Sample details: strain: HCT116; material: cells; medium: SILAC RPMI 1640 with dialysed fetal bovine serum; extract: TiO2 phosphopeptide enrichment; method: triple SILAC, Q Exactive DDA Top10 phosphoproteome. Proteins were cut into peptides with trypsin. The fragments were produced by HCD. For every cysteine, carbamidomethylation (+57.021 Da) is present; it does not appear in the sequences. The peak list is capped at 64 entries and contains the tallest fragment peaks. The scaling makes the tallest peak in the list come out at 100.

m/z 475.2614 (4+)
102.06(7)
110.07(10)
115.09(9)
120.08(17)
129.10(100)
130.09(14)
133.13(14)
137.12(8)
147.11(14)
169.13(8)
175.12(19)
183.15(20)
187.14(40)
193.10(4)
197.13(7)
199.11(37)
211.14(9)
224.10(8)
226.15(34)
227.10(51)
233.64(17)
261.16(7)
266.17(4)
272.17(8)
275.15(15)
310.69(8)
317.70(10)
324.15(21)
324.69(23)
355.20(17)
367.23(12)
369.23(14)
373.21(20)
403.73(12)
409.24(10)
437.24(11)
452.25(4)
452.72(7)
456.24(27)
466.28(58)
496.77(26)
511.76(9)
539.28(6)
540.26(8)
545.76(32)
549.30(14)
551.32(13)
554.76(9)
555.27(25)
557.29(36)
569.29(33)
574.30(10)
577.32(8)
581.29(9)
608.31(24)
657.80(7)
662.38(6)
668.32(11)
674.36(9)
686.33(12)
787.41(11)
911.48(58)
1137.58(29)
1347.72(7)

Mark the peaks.
imm(E) (102.06) | y1-H2O (129.10) | y1-NH3 (130.09) | y1 (147.11) | a2 (169.13) | b2 (197.13) | int(PEP) (324.15) | b6 2+ (324.69) | y3-H2O (355.20) | y3 (373.21) | int(PEPI) (437.24) | int(PKPE) (452.25) | y8 2+ (456.24) | y9-H2O 2+ (511.76) | y5-H2O (539.28) | y5-NH3 (540.26) | int(PKPEP) (549.30) | b5 (551.32) | y5 (557.29) | y10 2+ (569.29) | int(PEPKE) (581.29) | int(PKPEPI) (662.38) | y6-H2O (668.32) | y12 2+ (674.36) | y6 (686.33) | y14 2+ (787.41) | y8 (911.48) | y10 (1137.58) | y12 (1347.72)

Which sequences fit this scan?
VPKPEPIPEPKEPSPEK
Probability correct: 99%
Alternatives: none found

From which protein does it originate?
Serine/arginine repetitive matrix protein 1 (SRRM1, Q8IYB3), residues 247 to 263.

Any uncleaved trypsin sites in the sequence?
The number of missed sites is 1: after K11.

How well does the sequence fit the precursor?
Since the calculated m/z is 475.2622, the error works out to -1.7 ppm.

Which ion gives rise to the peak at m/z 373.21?
m/z 373.21 is y3: the last 3 residues (PEK), charge 1+.